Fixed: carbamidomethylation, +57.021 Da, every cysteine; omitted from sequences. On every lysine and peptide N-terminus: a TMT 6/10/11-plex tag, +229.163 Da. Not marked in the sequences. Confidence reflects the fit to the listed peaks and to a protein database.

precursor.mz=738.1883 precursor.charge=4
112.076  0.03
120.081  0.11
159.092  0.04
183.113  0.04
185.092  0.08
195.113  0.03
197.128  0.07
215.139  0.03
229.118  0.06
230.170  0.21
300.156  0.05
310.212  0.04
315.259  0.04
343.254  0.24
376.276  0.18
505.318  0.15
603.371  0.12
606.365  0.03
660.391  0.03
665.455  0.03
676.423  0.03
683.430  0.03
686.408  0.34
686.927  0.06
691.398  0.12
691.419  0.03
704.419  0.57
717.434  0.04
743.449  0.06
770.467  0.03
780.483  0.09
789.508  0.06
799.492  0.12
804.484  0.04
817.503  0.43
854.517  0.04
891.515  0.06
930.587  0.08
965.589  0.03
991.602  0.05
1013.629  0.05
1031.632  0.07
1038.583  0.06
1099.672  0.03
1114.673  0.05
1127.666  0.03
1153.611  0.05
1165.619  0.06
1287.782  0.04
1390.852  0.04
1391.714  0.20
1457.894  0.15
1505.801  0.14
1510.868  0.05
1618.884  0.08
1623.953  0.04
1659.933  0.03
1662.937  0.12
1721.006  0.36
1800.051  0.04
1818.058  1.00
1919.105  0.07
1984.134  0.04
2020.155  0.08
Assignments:
376.276,y1
505.318,y2
691.398,y3
804.484,y4
891.515,y5
1038.583,y6
1153.611,y7
1510.868,y8
1623.953,y9
1721.006,y10
1818.058,y11
1919.105,y12
2020.155,y13
343.254,b1
603.371,b3
704.419,b4
817.503,b5
930.587,b6
1031.632,b7
1800.051,y11-H2O
686.408,b4-H2O
799.492,b5-H2O
1013.629,b7-H2O
1114.673,b8-H2O
315.259,a1
676.423,a4
789.508,a5
195.113,int(PP)
197.128,int(TI-H2O)
215.139,int(TI)
300.156,int(TTP)
665.455,int(PPLK)
683.430,int(PLKD)
780.483,int(PPLKD)
120.081,imm(F)
159.092,imm(W)
230.170,whole tag
Best match: LPYTIITTPPLKDFSLWEK
Certainty: confident, 99%
Other possibilities: none close
Mods: only the fixed ones
Matched intensity: 76%
Bonds covered: 17 of 18
Protein match: Apolipoprotein B-100 (APOB, P04114)
Residues: 3137-3155
Neutral mass: 2948.724 Da
Order taken from the database: P2-Y3

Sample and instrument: Species of origin: Homo sapiens. Conditions of this sample: material: esophageal biopsy; multiplexed: Barrett's esophagus, paired adjacent normal and non-Barrett's control biopsies. Proteins were proteolysed with trypsin. Mass spectrometer: Q Exactive HF-X. Note that fragments of known charge are reported as if singly charged.